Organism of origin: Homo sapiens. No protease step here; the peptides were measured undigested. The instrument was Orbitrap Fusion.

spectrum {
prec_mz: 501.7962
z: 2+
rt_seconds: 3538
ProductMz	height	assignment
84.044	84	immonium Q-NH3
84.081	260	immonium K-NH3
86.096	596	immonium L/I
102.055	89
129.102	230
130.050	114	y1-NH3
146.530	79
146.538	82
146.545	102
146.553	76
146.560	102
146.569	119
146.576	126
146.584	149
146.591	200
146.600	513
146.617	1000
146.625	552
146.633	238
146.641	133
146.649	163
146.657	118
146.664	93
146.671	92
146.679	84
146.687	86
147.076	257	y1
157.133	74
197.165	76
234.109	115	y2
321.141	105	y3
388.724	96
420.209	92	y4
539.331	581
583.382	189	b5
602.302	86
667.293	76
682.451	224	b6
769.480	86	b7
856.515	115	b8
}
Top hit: KLIDIVSSQ
Probability: 99%
Calculated monoisotopic mass: 1001.5757 Da; Share of listed intensity explained: 29%; From protein: Serine/threonine-protein kinase Chk1 (CHEK1, O14757); Species: Homo sapiens; Residues the ladder does not order: K1-I5